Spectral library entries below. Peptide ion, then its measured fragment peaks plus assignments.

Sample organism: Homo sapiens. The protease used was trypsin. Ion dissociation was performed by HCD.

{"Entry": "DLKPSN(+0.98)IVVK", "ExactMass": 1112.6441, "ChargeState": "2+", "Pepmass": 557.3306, "data": [[110.072, 2], [129.103, 100, "y1-H2O"], [130.087, 8, "y1-NH3"], [131.118, 9], [147.113, 12, "y1"], [171.150, 3], [175.119, 5], [183.113, 5], [186.088, 1], [199.145, 2], [199.181, 5], [201.124, 16, "a2"], [208.096, 5], [213.160, 2], [225.124, 12], [228.135, 1], [228.171, 1, "y2-H2O"], [229.119, 3, "b2"], [232.141, 6], [242.126, 1], [242.150, 28], [242.187, 5], [246.182, 10, "y2"], [248.160, 3], [252.169, 2], [300.120, 5, "int(PSN(+0.98))"], [328.187, 6, "int(N(+0.98)IV)"], [339.204, 3, "b3-H2O"], [343.162, 1], [345.250, 9, "y3"], [366.178, 5], [379.228, 1, "y7^2"], [385.209, 2, "b7^2"], [413.205, 8, "int(PSN(+0.98)I)"], [433.243, 2], [439.217, 1], [443.275, 7, "y8^2"], [458.335, 22, "y4"], [490.263, 5], [494.260, 4], [512.273, 10, "int(PSN(+0.98)IV)"], [541.293, 4], [547.285, 29], [573.365, 11, "y5"], [583.344, 2], [593.331, 1], [611.344, 7, "int(PSN(+0.98)IVV)"], [640.369, 5], [656.319, 4], [660.372, 25], [661.394, 1], [721.427, 2], [739.436, 8, "y7-H2O"], [745.389, 2], [756.461, 6], [757.448, 68, "y7"], [769.409, 4, "b7"], [775.396, 20], [856.454, 2], [874.464, 32], [883.432, 5], [885.531, 3], [888.483, 4], [985.494, 5]]}
ID confidence: 0.99